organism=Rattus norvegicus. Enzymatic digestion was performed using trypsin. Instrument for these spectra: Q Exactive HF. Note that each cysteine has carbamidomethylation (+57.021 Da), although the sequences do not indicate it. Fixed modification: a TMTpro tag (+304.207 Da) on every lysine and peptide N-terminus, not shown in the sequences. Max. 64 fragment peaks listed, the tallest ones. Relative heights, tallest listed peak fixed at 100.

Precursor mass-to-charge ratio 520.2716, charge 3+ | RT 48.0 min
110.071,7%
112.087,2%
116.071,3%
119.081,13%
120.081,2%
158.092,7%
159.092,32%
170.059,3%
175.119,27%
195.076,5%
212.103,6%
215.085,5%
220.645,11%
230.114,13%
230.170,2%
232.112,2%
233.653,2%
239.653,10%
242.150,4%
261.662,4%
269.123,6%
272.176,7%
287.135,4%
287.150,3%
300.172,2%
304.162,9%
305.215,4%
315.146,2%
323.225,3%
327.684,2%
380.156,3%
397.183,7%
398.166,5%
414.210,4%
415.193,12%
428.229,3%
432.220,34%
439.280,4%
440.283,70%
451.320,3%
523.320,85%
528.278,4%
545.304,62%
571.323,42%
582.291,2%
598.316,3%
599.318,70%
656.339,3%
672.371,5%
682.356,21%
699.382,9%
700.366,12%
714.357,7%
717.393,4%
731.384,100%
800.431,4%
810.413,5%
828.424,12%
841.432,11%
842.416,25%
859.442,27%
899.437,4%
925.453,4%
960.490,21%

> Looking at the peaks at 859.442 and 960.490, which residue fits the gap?
A gap of 101.048 fits threonine (T), residue mass 101.048.

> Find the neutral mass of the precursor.
Take the m/z, subtract 1.00728, multiply what remains by 3, and you get 1557.793 Da.

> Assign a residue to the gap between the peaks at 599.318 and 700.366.
The spacing comes out at 101.048. That corresponds to threonine (T), residue mass 101.048.

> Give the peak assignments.
mz,ion
175.12,y1 +R
304.16,y2 +E
432.22,y3 +Q
545.30,y4 +I
731.38,y5 +W
859.44,y6 +Q
287.15,y6^3
960.49,y7 +T
599.32,b2 +YM
700.37,b3 +T
828.42,b4 +Q
158.09,y1-17
287.14,y2-17
414.21,y3-18
415.19,y3-17
528.28,y4-17
714.36,y5-17
841.43,y6-18
842.42,y6-17
682.36,b3-18
810.41,b4-18
440.28,a1
571.32,a2
672.37,a3
800.43,a4
212.10,internal TQ-18
230.11,internal TQ
242.15,internal IQ
272.18,internal WI-28
300.17,internal WI
315.15,internal QW
428.23,internal QWI
112.09,R-17 immonium
159.09,W immonium
305.22,tag ion

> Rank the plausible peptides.
YMTQWIQER
Confidence: 99%